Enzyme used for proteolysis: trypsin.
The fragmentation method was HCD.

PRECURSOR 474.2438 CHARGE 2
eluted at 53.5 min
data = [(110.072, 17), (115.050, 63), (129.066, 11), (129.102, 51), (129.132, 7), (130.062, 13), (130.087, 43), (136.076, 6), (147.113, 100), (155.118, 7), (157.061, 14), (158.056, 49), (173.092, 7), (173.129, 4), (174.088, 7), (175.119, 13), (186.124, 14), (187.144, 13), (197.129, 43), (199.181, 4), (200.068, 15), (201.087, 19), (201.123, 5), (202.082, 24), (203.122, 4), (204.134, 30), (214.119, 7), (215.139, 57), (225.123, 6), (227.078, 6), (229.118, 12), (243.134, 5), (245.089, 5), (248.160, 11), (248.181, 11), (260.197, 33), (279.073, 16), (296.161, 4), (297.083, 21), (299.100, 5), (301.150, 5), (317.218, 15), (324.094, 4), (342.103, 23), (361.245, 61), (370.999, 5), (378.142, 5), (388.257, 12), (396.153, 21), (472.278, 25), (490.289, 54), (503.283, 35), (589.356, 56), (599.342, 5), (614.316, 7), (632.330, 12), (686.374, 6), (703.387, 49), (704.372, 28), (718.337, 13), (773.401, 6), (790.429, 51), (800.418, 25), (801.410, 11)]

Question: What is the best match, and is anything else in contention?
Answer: [Carbamyl]-NSNVETLK 0.99

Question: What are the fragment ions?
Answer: 129.102 (y1-H2O), 130.062 (a1), 130.087 (y1-NH3), 147.113 (y1), 158.056 (b1), 174.088 (int(SN-CO)), 186.124 (int(NV-CO)), 187.144 (int(TL-CO)), 197.129 (int(TL-H2O)), 201.123 (int(VE-CO)), 202.082 (int(SN)), 214.119 (int(NV)), 215.139 (int(TL)), 227.078 (b2-H2O), 229.118 (int(VE)), 245.089 (b2), 260.197 (y2), 301.150 (int(SNV)), 342.103 (b3-NH3), 361.245 (y3), 472.278 (y4-H2O), 490.289 (y4), 589.356 (y5), 686.374 (y6-NH3), 773.401 (y7-NH3), 790.429 (y7)

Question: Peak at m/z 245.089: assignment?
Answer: The m/z 245.089 peak is b2, meaning the first 2 residues (NS), charge 1+.